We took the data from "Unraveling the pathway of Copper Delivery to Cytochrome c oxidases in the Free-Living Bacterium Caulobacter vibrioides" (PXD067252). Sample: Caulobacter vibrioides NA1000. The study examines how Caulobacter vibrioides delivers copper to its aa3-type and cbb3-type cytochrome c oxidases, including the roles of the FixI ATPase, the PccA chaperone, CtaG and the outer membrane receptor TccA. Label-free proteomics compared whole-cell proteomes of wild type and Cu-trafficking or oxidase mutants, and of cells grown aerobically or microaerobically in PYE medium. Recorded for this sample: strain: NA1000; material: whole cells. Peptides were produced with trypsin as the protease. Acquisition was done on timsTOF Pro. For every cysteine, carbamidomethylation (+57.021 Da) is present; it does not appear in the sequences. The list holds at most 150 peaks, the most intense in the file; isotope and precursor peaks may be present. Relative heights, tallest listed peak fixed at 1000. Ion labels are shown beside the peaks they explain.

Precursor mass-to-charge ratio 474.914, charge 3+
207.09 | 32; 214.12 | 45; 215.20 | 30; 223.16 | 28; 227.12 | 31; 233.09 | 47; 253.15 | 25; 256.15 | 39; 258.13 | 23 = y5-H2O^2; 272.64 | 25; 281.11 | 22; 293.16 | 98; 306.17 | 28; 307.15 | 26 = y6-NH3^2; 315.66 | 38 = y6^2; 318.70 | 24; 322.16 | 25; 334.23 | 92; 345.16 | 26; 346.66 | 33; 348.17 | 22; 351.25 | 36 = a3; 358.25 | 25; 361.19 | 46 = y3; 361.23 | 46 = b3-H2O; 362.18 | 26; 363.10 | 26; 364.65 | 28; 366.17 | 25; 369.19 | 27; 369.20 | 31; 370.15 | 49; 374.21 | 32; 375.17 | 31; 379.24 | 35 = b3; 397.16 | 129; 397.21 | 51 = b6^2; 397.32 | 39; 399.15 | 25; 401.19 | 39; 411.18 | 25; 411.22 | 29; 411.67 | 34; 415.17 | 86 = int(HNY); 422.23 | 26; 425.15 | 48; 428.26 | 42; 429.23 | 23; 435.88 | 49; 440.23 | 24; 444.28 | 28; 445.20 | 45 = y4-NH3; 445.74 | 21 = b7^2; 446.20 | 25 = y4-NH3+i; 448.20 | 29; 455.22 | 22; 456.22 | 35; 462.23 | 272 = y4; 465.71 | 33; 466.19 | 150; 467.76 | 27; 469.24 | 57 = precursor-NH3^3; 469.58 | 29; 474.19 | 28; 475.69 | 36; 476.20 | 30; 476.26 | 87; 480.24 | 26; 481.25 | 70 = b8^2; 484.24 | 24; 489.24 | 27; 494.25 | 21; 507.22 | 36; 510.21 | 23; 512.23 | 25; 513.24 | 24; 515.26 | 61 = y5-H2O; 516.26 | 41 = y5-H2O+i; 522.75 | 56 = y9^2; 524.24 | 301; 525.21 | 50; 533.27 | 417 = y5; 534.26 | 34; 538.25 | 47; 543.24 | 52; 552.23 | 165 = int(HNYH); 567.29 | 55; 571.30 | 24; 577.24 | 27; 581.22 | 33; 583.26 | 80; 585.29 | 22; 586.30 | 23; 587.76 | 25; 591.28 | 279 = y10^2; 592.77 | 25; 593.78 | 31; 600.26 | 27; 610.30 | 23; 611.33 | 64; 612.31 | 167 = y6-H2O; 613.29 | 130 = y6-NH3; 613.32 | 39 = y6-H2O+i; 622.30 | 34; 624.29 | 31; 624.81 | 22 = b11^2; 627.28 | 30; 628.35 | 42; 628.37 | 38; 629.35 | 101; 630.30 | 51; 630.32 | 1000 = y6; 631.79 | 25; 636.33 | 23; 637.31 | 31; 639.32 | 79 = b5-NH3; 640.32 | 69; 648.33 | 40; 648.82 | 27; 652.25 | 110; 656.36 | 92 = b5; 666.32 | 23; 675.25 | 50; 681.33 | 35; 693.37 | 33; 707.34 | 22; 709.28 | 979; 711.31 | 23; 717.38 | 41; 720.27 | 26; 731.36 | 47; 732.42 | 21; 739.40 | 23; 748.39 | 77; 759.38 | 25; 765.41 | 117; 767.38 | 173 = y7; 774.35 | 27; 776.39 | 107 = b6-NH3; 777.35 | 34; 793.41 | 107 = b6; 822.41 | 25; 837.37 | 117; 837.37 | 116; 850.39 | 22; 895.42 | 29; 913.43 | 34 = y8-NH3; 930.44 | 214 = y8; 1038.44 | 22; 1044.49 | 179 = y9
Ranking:
1. KIHNYHPATGER | confident
Chemical formula: C62H95N21O18 | Intensity explained: 42% | Bonds covered: 9 of 11 | Taxon: Caulobacter vibrioides
Likely interfering peptide: IKGADCMR, charge 2, m/z 475.73; its peaks: 466.19 is y3, 581.22 is y4, 709.28 is y6, 837.37 is y7